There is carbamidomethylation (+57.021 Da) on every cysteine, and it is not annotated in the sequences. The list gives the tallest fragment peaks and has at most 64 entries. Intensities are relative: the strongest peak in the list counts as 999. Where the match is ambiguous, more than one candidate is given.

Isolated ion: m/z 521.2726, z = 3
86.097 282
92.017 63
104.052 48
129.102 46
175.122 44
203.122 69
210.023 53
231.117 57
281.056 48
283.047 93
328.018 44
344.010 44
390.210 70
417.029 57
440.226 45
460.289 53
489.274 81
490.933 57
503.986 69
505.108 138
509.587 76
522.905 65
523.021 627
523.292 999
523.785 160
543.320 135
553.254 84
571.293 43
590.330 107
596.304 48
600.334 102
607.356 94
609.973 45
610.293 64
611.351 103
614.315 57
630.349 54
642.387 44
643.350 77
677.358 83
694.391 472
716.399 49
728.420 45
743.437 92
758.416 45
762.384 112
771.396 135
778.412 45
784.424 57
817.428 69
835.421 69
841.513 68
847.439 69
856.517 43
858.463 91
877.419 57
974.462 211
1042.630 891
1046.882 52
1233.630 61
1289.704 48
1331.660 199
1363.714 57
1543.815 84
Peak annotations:
ion	m/z
y1	175.12
y3	390.21
y4	489.27
y5	590.33
y6	677.36
y7	778.41
y8	835.42
y12	1233.63
b6	614.32
b8	784.42
y8-H2O	817.43
b6-H2O	596.30
L/I immonium	86.10
Peptide call: QISVADIGTSTVQSR (strong, 90%)
Modifications: none
Molecular formula: C64H112N20O25
Calculated mass: 1560.8107 Da
Observed mass: 1560.796 Da
Residues the ladder does not order: Q1-S3, V4-D6, Q13-S14

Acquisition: Organism of origin: Pseudomonas fluorescens. Sample conditions: material: cells; medium: BHI broth; time: 24 h growth; extract: whole-cell lysate, tryptic digest. Enzyme used for proteolysis: trypsin. Acquisition was done on TripleTOF 6600.